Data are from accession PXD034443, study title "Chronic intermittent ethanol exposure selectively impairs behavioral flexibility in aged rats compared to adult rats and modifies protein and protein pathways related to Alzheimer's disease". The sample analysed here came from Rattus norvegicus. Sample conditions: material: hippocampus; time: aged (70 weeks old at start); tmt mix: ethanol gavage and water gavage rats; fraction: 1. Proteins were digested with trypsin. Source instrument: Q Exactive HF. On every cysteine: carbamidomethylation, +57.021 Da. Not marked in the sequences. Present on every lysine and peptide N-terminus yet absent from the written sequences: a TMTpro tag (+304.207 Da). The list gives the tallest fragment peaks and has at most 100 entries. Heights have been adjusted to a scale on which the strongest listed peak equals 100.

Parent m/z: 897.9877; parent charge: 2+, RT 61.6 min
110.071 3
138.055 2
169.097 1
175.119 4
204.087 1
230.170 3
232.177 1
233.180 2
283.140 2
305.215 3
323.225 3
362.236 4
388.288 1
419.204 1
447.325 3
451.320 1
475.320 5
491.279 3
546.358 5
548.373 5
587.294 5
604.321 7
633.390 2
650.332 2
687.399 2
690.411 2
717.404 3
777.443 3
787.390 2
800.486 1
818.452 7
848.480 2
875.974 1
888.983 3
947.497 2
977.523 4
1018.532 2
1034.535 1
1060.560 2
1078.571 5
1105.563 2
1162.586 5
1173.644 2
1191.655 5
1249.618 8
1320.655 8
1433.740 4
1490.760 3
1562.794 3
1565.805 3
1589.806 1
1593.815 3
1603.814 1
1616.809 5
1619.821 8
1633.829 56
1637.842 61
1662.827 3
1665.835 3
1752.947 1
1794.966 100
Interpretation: GLASGSAETLPANFR
Match probability: 99%
Also possible: nothing close
Calculated mass: 1793.9597 Da
Intensity explained: 52%
Bonds covered: 11 of 14
Observed mass: 1793.961 Da
Matched peaks:
175.119 → y1
604.321 → y5
717.404 → y6
818.452 → y7
947.497 → y8
1018.532 → y9
1105.563 → y10
1162.586 → y11
1249.618 → y12
1320.655 → y13
1433.740 → y14
362.236 → b1
475.320 → b2
546.358 → b3
633.390 → b4
690.411 → b5
777.443 → b6
848.480 → b7
977.523 → b8
1078.571 → b9
1191.655 → b10
419.204 → y3-NH3
587.294 → y5-NH3
1060.560 → b9-H2O
1173.644 → b10-H2O
447.325 → a2
888.983 → parent-H2O²⁺
1794.966 → parent
283.140 → internal PAN
305.215 → tag ion